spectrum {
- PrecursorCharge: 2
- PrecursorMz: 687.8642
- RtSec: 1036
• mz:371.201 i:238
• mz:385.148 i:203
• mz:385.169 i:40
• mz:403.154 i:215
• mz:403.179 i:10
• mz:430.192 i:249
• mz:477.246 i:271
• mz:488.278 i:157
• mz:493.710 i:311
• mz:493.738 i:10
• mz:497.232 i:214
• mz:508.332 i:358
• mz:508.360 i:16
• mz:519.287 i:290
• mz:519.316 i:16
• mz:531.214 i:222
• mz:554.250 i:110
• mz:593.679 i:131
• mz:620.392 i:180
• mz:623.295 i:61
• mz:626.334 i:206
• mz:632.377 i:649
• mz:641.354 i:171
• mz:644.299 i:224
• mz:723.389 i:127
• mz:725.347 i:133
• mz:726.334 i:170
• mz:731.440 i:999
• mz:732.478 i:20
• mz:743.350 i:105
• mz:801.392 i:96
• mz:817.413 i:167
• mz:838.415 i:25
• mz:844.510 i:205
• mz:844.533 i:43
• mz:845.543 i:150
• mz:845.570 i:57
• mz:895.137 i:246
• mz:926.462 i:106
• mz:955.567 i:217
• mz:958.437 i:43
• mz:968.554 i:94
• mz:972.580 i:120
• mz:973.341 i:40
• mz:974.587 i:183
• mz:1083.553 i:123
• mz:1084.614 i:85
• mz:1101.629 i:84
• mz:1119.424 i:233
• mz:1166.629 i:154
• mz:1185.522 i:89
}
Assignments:
y5 519.287
y6 +L 632.377
y7 +V 731.440
y8 +L 844.533
y9 +Q 972.580
y10 +E 1101.629
b4 403.154
b5 +Q 531.214
b6 +L 644.299
b7 +V 743.350
y9-NH3 955.567
y10-NH3 1084.614
b7-H2O 725.347
b7-NH3 726.334
b8-H2O 838.415
b9-NH3 926.462
First choice: SDAEQLVLSLSGR
ID confidence: 99%
Also possible: none
Elemental formula: C57H99N17O22 | Theoretical neutral mass: 1373.7151 Da | Error: -0.9 ppm | Intensity explained: 43% | Backbone bonds with an ion: 6 of 12 | Neutral mass: 1373.714 Da | Residues whose order the peaks leave open: S1-A3, S9-R13

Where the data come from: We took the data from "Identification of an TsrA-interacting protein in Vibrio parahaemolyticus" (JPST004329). Conditions of this sample: organism: Vibrio parahaemolyticus; strain: RIMD2210633. Peptides were generated by digestion with trypsin.